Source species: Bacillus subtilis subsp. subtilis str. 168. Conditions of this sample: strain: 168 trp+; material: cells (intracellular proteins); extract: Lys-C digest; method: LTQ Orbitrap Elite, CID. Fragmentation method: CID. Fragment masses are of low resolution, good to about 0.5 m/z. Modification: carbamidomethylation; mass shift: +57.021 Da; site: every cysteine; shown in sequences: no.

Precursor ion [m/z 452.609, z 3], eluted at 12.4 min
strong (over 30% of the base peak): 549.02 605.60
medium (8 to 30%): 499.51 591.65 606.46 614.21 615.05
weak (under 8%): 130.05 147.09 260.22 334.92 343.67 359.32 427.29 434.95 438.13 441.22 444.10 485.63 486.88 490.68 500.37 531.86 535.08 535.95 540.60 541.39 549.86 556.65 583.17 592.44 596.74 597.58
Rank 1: LNRGARTVEVLK (near certain)
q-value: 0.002; Neutral mass: 1354.805 Da; Residues whose order the peaks leave open: L1-R3, A5-V8
Peak identities: 147.09 = y(1) +K; 359.32 = y(3) +VL; 486.88 = y(9)^2; 441.22 = b(4); 434.95 = b(8)^2; 499.51 = b(9)^2 +E; 549.02 = b(10)^2 +V; 605.60 = b(11)^2 +L